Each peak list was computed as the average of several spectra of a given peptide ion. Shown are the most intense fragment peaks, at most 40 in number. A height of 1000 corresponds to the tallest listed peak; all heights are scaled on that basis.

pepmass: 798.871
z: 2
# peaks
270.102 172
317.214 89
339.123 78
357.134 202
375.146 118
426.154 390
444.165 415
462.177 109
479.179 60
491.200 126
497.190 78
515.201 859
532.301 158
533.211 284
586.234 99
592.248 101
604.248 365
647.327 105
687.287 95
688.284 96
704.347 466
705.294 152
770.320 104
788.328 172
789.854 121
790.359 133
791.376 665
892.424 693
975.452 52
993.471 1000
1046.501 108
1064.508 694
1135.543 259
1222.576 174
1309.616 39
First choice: (+42.01)-ASSSSAATTSGDSQGLK
Confidence: almost certain
Elemental formula: C62H105N19O30
Calculated mass: 1595.7275 Da
Share of listed intensity explained: 88%
Residues the ladder does not order: A1-S3, S13-Q14, G15-K17
Annotation:
- y3, 317.214
- y5, 532.301
- y6, 647.327
- y7, 704.347
- y8, 791.376
- y9, 892.424
- y10, 993.471
- y11, 1064.508
- y12, 1135.543
- y13, 1222.576
- y14, 1309.616
- b4, 375.146
- b5, 462.177
- b6, 533.211
- b7, 604.248
- b8, 705.294
- y10-18, 975.452
- y11-18, 1046.501
- b3-18, 270.102
- b4-18, 357.134
- b5-18, 444.165
- b6-18, 515.201
- b7-18, 586.234
- b8-18, 687.287
- b9-18, 788.328
- precursor-18^2, 789.854
- precursor-18^2+i, 790.359

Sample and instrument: The origin of the sample is Zea mays. Fragmentation mode: CID.